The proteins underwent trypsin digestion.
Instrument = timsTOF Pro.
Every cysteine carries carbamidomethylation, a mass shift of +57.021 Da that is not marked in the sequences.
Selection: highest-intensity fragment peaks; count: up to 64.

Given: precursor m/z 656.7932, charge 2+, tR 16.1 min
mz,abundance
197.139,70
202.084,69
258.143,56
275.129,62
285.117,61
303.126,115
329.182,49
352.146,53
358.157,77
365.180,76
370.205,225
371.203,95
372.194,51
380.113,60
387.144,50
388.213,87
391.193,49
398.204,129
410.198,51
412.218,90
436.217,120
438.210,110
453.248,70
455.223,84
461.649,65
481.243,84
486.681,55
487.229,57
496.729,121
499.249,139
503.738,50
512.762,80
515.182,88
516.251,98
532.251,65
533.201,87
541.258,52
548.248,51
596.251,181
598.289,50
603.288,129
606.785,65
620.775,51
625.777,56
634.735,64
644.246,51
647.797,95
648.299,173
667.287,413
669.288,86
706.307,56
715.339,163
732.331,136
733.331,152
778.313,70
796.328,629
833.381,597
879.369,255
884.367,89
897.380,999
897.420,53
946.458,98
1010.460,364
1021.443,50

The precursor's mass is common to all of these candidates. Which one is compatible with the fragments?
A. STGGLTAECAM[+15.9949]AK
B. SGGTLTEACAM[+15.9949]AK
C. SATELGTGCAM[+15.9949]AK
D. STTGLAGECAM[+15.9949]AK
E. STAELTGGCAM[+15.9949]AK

B; SGGTLTEACAM[+15.9949]AK. Matches (b and y ions) = 7 for A, 9 for B, 3 for C, 3 for D and 4 for E.

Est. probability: 0.99
Interpreted peaks:
365.180: y3
436.217: y4
596.251: y5
667.287: y6
796.328: y7
897.380: y8
1010.460: y9
202.084: b3
303.126: b4
532.251: y5-CH4SO
603.288: y6-CH4SO
732.331: y7-CH4SO
778.313: y7-H2O
833.381: y8-CH4SO
879.369: y8-H2O
946.458: y9-CH4SO
496.729: y9-H2O^2+
285.117: b4-H2O
398.204: b5-H2O
499.249: b6-H2O
647.797: precursor-H2O^2+
329.182: internal-GGTL